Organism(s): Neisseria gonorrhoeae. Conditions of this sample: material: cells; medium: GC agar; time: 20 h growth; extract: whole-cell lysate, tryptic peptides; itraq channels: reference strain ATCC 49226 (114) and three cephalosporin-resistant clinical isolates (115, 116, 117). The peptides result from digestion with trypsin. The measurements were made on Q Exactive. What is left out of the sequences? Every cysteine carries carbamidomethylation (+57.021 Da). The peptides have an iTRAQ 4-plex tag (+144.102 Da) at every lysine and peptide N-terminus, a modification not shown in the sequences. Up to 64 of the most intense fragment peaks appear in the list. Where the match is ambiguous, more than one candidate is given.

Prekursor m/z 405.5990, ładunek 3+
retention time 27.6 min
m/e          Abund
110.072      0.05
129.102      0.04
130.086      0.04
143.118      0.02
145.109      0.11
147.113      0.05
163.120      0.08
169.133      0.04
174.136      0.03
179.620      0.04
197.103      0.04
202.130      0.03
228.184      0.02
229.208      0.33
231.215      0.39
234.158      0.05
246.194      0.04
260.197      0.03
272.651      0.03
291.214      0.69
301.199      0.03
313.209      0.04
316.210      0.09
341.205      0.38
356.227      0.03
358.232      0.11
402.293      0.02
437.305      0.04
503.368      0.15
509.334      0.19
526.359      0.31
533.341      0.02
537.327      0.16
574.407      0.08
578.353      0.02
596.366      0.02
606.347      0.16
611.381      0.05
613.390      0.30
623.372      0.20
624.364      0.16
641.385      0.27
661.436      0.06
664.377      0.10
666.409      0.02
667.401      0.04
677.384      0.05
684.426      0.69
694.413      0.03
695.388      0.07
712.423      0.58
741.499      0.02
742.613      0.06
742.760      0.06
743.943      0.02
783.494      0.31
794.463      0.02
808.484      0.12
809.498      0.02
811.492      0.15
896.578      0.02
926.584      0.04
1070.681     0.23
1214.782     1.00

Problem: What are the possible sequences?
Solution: GRPVSAVLK
Posterior probability: 0.99
Other possibilities: n/a

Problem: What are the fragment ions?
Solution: 291.21 y1 +K; 503.37 y3 +VL; 574.41 y4 +A; 661.44 y5 +S; 202.13 b1 +G; 358.23 b2 +R; 179.62 b2²⁺; 641.39 b5 +PVS; 712.42 b6 +A; 811.49 b7 +V; 341.21 b2-NH3; 537.33 b4-NH3; 623.37 b5-H2O; 624.36 b5-NH3; 694.41 b6-H2O; 794.46 b7-NH3; 174.14 a1; 613.39 a5; 684.43 a6; 783.49 a7; 1214.78 precursor; 145.11 intact tag

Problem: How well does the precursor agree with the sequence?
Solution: The calculated m/z is 405.5990, so the error is +0.1 ppm.